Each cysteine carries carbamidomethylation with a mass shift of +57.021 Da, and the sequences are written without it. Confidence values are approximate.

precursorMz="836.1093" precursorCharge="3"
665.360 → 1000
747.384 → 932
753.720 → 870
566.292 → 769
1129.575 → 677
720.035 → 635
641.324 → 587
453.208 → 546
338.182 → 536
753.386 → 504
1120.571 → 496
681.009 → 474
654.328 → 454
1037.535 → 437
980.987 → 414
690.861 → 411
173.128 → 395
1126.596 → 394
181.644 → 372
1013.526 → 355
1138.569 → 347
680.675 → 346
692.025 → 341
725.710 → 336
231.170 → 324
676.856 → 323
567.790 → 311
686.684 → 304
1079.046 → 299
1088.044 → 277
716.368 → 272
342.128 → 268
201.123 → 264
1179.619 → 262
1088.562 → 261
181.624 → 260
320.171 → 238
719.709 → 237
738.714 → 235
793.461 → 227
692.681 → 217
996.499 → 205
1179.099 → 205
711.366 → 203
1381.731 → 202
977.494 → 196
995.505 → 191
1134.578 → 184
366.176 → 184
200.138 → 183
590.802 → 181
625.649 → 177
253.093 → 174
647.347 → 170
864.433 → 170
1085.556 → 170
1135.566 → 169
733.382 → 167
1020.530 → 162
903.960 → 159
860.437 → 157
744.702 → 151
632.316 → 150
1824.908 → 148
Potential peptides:
1. SLHDIVKPEDFVLNSEHLTTVL 99%
Modifications: none
Theoretical neutral mass: 2505.3115 Da
Intensity explained: 50%
Source protein: V-type proton ATPase subunit C (VMA5, P31412)
Position in protein: 174-195
Neutral mass: 2505.306 Da
Cleavage: one end was not made by the enzyme
Order taken from the database: S1-L2, P8-D10, N14-H17, V21-L22
Annotation: a2 at 173.128, b2 at 201.123, y2 at 231.170, HD internal at 253.093, b3-H2O at 320.171, b3 at 338.182, PED internal at 342.128, LHD internal at 366.176, b4 at 453.208, b5 at 566.292, b10^2 at 567.790, b11-H2O^2 at 632.316, b11^2 at 641.324, b6-H2O at 647.347, b6 at 665.360, b12^2 at 690.861, b7 at 793.461, b17^2 at 980.987, y9-H2O at 995.505, y9-NH3 at 996.499, y9 at 1013.526, b18^2 at 1037.535, b19-H2O^2 at 1079.046, b19^2 at 1088.044, y10 at 1126.596, b20-H2O^2 at 1129.575, b10 at 1134.578, b20^2 at 1138.569, b21-H2O^2 at 1179.099

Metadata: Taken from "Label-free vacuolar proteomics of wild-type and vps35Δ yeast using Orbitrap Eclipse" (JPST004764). This one is from Saccharomyces cerevisiae. Proteolysis: trypsin. Instrument: Orbitrap Eclipse (fragmentation by HCD).